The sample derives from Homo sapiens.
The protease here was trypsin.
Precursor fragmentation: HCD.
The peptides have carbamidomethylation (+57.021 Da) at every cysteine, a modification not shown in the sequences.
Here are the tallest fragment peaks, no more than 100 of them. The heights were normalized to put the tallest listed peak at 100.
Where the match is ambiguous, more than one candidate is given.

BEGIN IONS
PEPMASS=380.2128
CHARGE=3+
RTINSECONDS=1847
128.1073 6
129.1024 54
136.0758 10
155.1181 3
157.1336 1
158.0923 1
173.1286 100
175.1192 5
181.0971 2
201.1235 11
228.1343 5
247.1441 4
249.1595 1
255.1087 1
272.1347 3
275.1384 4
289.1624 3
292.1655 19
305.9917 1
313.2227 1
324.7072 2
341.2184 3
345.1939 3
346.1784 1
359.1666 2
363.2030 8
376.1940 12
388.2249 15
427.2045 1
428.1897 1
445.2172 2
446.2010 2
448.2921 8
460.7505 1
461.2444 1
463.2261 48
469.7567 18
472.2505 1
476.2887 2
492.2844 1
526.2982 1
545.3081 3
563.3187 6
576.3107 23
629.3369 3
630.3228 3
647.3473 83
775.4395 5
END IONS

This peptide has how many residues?
Length: 10 residues.

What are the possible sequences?
SIYKAISSNR
Reliability: confident

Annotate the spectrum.
173.1286	a2+
647.3473	y6+
463.2261	y4+
576.3107	y5+
292.1655	internal YK
469.7567	y8++
388.2249	y7++
376.1940	y3+
201.1235	b2+
136.0758	immonium Y
363.2030	internal YKA
563.3187	b5+
775.4395	y7+
175.1192	y1+
629.3369	y6-H2O+
289.1624	y2+
630.3228	y6-NH3+
545.3081	b5-H2O+
272.1347	y2-NH3+
446.2010	y4-NH3+
476.2887	internal IYKA
445.2172	y4-H2O+
359.1666	y3-NH3+
460.7505	y8-H2O++
346.1784	b3-H2O+
461.2444	y8-NH3++
313.2227	internal KAI
158.0923	y1-NH3+
492.2844	b4+
526.2982	y9++

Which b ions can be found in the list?
b2, b4 and b5.

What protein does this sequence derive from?
Fanconi anemia group M protein (FANCM, Q8IYD8), residues 607 to 616.